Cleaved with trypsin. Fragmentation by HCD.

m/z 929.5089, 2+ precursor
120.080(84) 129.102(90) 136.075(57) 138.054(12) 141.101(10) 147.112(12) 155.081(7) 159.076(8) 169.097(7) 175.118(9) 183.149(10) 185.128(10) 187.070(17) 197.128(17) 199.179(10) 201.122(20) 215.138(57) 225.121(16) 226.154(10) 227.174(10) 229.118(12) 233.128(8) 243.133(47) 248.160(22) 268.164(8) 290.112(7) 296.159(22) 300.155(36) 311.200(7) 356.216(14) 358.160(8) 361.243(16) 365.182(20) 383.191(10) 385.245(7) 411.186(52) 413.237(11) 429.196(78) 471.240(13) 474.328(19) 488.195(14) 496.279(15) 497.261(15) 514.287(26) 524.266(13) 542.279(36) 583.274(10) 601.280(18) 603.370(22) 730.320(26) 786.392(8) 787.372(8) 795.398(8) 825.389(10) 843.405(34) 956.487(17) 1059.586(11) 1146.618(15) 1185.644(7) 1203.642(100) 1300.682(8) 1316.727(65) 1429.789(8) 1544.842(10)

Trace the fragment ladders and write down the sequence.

The precursor sits at m/z 929.5089 with charge 2+, so the neutral mass is 1857.003 Da.

y series, read from the C-terminus, starting from water plus a proton (19.018):
y1 147.112: +128.094 = K
y2 248.160: +101.048 = T
y3 361.243: +113.083 = L/I
y4 474.328: +113.085 = L/I
y5 603.370: +129.042 = E
y? 1059.586: +456.216 = an open gap
y? 1146.618: +87.032 = S
y? 1203.642: +57.024 = G
y? 1316.727: +113.085 = L/I
y? 1544.842: +228.115 = possibly D + L/I, or E + V
Last y -> MH+ (whole peptide): 313.17 = an open gap

b-ion ladder, read starting at the N-terminus, from a single proton (1.007):
b2 243.133: +242.126 = possibly E + L/I, or K + N
b? 429.196: +186.063 = possibly W, or A + D, or E + G
b? 542.279: +113.083 = L/I

The complement of y 1544.842 lies 71.04 from b 243.133: A
The complement of y 1544.842 lies 115.02 from b 429.196: D

The steps fix [242.126 Da]ADLLGS[456.216 Da]ELLTK, where a mass stands for residues that they leave open. L = Leu or Ile.

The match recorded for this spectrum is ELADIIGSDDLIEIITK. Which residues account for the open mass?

EL weighs 242.127, for the gap of 242.126.
DDLI weighs 456.222, for the gap of 456.216.
The whole peptide comes to 1856.998 Da, against 1857.003 measured.

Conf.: very strong
Peak assignments: y1 +K = 147.112, y2 +T = 248.160, y3 +I = 361.243, y4 +I = 474.328, y5 +E = 603.370, y9 = 1059.586, y10 +S = 1146.618, y11 +G = 1203.642, y12 +I = 1316.727, y14 +DI = 1544.842, b2 +EL = 243.133, b4 +AD = 429.196, b5 +I = 542.279, y1-H2O = 129.102, b2-H2O = 225.121, b3-H2O = 296.159, b4-H2O = 411.186, b5-H2O = 524.266, a2 = 215.138, a5 = 514.287, internal AD-CO = 159.076, internal LA = 185.128, internal AD = 187.070, internal II-CO = 199.179, internal DI-CO = 201.122, internal II = 227.174, internal DI = 229.118, internal LAD = 300.155, internal LIE = 356.216, internal LADI = 413.237, internal DLIE = 471.240